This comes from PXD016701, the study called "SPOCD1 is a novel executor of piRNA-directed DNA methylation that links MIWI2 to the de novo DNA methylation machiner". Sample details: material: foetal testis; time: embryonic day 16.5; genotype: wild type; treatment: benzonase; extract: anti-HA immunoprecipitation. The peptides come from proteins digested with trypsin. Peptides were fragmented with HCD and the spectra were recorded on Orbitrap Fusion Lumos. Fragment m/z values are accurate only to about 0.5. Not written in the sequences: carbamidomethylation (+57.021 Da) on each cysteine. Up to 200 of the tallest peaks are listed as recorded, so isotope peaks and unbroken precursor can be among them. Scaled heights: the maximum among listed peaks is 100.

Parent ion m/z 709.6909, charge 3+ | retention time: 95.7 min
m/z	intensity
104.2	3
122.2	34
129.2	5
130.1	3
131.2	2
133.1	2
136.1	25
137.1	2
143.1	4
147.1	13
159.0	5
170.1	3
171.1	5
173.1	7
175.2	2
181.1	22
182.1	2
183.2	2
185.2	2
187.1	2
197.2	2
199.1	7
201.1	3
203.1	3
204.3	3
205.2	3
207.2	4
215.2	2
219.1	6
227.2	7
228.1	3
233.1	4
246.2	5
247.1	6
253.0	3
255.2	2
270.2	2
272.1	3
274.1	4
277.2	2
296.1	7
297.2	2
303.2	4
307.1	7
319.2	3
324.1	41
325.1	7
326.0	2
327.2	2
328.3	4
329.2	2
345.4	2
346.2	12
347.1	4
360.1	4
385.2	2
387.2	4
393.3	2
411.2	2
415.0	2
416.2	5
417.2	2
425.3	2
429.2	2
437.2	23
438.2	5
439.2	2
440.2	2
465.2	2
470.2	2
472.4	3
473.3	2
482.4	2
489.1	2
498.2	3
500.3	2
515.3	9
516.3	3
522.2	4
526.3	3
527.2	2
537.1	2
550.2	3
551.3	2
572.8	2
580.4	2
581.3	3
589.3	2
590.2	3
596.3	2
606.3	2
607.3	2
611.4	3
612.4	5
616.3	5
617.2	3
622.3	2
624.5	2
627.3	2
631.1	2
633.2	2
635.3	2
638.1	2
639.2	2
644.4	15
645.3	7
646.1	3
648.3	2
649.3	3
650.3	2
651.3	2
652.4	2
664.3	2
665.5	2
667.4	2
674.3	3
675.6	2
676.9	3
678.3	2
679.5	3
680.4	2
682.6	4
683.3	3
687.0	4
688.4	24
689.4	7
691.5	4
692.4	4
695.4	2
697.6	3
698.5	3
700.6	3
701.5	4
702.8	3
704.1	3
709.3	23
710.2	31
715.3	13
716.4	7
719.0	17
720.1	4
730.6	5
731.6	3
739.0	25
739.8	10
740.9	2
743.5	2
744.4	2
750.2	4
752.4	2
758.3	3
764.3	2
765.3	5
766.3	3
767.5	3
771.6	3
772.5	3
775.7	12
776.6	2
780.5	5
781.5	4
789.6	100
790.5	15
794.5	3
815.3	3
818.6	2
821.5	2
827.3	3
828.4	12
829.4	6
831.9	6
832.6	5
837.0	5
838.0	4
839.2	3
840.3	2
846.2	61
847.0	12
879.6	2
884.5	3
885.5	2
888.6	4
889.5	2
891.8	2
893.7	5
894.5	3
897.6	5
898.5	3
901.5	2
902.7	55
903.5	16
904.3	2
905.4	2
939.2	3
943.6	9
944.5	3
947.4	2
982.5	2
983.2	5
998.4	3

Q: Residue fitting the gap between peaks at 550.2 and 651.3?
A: Observed 101.1, residue mass 101.0, matched to threonine (T).

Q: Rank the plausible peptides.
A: {"YCLITTSGCQDLAEVLRK": 0.99}

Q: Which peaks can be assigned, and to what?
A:
- 136.1: imm(Y)
- 147.1: y1
- 303.2: y2
- 324.1: b2
- 437.2: b3
- 438.2: b3 iso1
- 515.3: y4
- 516.3: y4 iso1
- 550.2: b4
- 644.4: y5
- 645.3: y5 iso1
- 651.3: b5
- 688.4: y12^2+
- 715.3: y6
- 716.4: y6 iso1
- 739.0: y13^2+
- 789.6: y14^2+
- 828.4: y7
- 829.4: y7 iso1
- 846.2: y15^2+
- 902.7: y16^2+
- 943.6: y8
- 944.5: y8 iso1

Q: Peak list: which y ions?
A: y1, y2, y4, y5, y6, y7, y8, y12, y13, y14, y15 and y16.

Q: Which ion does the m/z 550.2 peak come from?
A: Ion: b4. m/z: 550.2. Corresponds to the first 4 residues (YCLI), charge 1+.

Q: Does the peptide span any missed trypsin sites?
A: After R17; 1 in total.